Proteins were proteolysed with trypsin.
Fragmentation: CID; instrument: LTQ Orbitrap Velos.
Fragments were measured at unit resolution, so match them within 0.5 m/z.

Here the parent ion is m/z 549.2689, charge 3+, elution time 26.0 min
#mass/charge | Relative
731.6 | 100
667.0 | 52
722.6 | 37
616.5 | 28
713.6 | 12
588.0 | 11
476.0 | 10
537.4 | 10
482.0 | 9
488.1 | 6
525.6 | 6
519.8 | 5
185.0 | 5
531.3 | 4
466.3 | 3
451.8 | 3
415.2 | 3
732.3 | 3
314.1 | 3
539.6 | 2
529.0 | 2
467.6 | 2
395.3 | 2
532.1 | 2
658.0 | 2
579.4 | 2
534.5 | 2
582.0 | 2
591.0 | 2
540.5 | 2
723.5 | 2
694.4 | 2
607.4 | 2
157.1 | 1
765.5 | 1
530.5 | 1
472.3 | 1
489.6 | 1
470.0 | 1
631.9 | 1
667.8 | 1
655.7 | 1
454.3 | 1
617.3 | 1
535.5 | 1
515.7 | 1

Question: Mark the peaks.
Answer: 466.3 y4 | 451.8 y8^2+ | 588.0 y11^2+ | 667.0 y13^2+ | 731.6 y14^2+ | 488.1 y14^3+ | 185.0 b2 | 314.1 b3 | 415.2 b4 | 722.6 y14-H2O^2+ | 482.0 y14-H2O^3+ | 531.3 a6 | 616.5 y12^2+ or b7

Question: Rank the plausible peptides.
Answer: ALETGSGQHADIAYGR
Confidence: near certain, 99%
Next best: none close